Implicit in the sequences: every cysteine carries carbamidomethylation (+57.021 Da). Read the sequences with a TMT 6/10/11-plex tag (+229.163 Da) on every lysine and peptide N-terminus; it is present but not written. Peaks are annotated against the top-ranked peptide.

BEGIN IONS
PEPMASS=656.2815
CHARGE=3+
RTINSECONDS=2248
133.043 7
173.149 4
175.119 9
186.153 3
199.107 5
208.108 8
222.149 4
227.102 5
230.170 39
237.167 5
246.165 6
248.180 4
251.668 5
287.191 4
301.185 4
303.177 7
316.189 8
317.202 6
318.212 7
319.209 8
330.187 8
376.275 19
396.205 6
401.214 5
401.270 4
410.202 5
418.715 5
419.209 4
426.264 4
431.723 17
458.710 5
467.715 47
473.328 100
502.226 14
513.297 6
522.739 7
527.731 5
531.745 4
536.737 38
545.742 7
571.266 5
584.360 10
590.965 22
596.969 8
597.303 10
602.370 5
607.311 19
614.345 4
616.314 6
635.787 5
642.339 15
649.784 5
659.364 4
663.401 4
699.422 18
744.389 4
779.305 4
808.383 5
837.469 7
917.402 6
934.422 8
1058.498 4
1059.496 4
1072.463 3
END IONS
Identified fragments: 376.275 is y1 +K, 473.328 is y2 +P, 237.167 is y2^2+, 602.370 is y3 +E, 699.422 is y4 +P, 287.191 is b1 +G, 222.149 is b2^2+ +R, 659.364 is b4 +SE, 330.187 is b4^2+, 410.202 is b5^2+ +C, 934.422 is b6 +D, 467.715 is b6^2+, 584.360 is y3-18, 426.264 is b2-17, 513.297 is b3-17, 642.339 is b4-17, 917.402 is b6-17, 458.710 is b6-18^2+, 502.226 is b7-98^2+, 199.107 is int(PE-28), 227.102 is int(PE), 133.043 is Imm-C(cam), 230.170 is whole tag
First choice: GRSECDS[Phospho]S[Phospho]PEPK, almost certain, 99%
Mods: phosphorylation on S7 and phosphorylation on S8; Calculated monoisotopic mass: 1965.8310 Da; Precursor error: -4.2 ppm; Explained intensity: 53%; Cleavages seen: 9 of 11; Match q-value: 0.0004; Source protein: Serine/arginine repetitive matrix protein 2 (SRRM2, Q9UQ35); Position in protein: 1476-1487; Order taken from the database: S3-E4

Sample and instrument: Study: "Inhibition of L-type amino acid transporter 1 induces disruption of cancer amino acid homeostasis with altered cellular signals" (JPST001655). Sample: Homo sapiens. Protease: trypsin. Note that the instrument was Q Exactive.